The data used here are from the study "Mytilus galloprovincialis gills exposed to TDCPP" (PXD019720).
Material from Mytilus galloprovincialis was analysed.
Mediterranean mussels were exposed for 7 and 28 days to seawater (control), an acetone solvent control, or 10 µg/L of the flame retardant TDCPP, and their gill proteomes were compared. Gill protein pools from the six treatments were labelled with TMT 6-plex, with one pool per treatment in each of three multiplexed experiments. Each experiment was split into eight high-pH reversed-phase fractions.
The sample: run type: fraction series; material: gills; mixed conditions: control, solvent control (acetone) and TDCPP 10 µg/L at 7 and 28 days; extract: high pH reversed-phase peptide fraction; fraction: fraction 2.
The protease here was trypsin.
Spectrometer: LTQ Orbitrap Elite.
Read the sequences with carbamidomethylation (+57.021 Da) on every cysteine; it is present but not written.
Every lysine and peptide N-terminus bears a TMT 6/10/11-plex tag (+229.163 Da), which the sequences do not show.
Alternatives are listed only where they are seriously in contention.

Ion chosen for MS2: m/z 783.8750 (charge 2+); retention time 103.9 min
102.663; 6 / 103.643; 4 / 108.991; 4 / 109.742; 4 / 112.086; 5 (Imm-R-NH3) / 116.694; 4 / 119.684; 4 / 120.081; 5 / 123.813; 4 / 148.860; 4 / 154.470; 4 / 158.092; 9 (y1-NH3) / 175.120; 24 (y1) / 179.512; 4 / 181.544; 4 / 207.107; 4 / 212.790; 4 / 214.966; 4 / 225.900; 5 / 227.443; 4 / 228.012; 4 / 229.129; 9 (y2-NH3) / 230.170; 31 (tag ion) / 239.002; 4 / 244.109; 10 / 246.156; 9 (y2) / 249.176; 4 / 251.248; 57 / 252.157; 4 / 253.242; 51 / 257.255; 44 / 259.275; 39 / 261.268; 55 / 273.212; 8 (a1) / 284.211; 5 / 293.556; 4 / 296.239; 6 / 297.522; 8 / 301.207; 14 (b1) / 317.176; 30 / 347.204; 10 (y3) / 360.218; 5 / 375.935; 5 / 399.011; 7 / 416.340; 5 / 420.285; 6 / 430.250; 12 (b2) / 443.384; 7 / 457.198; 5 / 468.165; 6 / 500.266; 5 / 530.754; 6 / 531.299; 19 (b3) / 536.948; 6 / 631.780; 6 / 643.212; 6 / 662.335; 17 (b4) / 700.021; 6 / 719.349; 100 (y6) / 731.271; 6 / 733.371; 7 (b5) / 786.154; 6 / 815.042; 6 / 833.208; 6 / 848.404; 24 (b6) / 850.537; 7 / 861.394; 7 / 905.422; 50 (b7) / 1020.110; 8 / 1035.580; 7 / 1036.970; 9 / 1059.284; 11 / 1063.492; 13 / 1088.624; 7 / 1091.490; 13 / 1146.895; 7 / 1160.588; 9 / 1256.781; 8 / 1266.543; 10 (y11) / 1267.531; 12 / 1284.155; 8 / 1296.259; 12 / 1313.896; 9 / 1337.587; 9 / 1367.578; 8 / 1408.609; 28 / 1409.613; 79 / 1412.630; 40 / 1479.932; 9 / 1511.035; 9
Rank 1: AETMADGWETAR
Confidence: confident
Precursor mass error: +0.5 ppm; Share of listed intensity explained: 30%; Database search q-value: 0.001; Protein: Allantoate amidinohydrolase (MGAL_10B013407, A0A8B6HRT0); Location: 204-215; Neutral mass: 1565.735 Da; Order taken from the database: W8-E9